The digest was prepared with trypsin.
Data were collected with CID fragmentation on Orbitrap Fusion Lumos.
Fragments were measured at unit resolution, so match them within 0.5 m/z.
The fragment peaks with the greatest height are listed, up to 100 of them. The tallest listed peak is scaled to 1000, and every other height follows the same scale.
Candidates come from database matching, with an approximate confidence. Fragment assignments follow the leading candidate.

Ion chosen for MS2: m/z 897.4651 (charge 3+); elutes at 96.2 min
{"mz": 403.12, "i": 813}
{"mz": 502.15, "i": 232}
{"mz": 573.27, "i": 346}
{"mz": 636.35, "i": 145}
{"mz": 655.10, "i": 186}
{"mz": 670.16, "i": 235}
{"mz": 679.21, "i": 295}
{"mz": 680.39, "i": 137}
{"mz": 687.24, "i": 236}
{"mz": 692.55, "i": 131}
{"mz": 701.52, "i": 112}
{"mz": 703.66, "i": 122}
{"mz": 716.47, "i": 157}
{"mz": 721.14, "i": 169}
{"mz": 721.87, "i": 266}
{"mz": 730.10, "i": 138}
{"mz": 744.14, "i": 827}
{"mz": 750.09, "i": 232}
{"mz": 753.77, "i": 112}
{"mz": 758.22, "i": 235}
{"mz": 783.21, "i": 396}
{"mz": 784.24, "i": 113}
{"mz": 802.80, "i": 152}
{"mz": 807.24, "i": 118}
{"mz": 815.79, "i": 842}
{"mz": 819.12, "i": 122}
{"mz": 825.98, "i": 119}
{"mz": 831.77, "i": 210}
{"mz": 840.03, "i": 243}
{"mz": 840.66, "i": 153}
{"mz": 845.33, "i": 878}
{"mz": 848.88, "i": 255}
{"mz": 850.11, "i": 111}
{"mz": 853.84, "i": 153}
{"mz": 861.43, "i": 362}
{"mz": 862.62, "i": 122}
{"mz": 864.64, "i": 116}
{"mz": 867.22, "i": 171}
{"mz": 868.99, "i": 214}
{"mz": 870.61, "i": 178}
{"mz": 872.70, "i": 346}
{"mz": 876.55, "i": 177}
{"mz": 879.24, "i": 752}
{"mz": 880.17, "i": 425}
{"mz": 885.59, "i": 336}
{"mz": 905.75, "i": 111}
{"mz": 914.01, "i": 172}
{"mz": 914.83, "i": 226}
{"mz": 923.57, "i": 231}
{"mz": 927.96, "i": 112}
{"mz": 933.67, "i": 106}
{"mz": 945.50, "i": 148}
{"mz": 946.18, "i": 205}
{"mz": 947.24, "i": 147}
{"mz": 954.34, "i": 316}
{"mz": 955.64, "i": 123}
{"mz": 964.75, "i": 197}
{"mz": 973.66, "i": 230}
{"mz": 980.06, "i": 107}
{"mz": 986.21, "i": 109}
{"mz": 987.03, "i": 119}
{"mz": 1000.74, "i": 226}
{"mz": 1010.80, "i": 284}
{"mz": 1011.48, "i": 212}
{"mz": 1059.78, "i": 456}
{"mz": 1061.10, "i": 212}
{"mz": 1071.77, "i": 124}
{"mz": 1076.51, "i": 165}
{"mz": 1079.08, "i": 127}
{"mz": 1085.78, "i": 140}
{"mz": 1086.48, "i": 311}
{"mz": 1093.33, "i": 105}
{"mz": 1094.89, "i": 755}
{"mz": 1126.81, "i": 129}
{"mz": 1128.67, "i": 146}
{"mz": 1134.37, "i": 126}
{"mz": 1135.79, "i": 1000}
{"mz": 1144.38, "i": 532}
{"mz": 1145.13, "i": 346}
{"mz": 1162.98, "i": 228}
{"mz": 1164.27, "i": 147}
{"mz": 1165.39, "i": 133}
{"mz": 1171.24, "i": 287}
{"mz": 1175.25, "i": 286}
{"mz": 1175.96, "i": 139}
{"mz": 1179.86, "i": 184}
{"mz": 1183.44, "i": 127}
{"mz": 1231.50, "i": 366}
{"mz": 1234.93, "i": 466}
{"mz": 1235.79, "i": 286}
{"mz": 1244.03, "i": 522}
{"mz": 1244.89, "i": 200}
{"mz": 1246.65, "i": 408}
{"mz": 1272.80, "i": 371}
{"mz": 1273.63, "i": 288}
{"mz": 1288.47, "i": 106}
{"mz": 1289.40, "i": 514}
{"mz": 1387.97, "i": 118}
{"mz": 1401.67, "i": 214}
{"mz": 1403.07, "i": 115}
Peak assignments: 403.12 (y4), 502.15 (y5), 573.27 (y6), 670.16 (b6 or y7-NH3), 687.24 (y7), 701.52 (b13++ or y14++), 744.14 (y8), 758.22 (b14++), 783.21 (b7), 784.24 (b7 isotope), 815.79 (b15++), 845.33 (y9), 872.70 (b16++), 923.57 (b17++), 954.34 (y19++), 1010.80 (y20++), 1011.48 (b9), 1059.78 (b20++), 1076.51 (y21++), 1094.89 (b21++), 1144.38 (b22++), 1175.25 (y12), 1179.86 (b23++), 1231.50 (b11), 1244.03 (b24++), 1272.80 (b25++), 1288.47 (b12), 1289.40 (y13), 1401.67 (b13)
Proposed peptide: KPTVLMILDGYGLNDNTTGNAVAQGK [almost certain]
Mods: none
Theoretical neutral mass: 2689.3745 Da
Error: -0.4 ppm
Backbone bonds with an ion: 19 of 25
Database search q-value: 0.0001
Neutral mass: 2689.373 Da